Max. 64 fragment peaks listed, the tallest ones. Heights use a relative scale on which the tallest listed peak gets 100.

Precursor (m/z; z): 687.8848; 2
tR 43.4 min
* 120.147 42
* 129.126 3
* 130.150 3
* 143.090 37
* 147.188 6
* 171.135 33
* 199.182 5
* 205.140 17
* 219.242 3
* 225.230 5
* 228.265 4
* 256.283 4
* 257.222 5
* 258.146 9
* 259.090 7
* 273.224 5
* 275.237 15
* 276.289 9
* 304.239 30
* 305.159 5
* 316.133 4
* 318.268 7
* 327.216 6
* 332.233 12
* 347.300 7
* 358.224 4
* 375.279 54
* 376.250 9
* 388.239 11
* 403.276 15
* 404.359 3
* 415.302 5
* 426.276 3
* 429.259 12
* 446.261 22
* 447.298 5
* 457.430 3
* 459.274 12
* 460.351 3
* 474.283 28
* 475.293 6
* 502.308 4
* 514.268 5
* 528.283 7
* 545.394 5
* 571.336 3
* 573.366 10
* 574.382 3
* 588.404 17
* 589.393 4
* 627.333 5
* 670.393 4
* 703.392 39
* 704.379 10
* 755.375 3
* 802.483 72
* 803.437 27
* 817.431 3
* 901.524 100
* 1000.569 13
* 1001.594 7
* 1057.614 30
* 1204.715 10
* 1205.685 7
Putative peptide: AVFGVVVDEAIQK (confidence 0.60)
Precursor neutral mass: 1373.755 Da
Fragment annotation: {"y(9)": 1000.569, "y(2)-NH3": 258.146}

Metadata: These are HCD spectra. These are synthetic peptides, not a digest.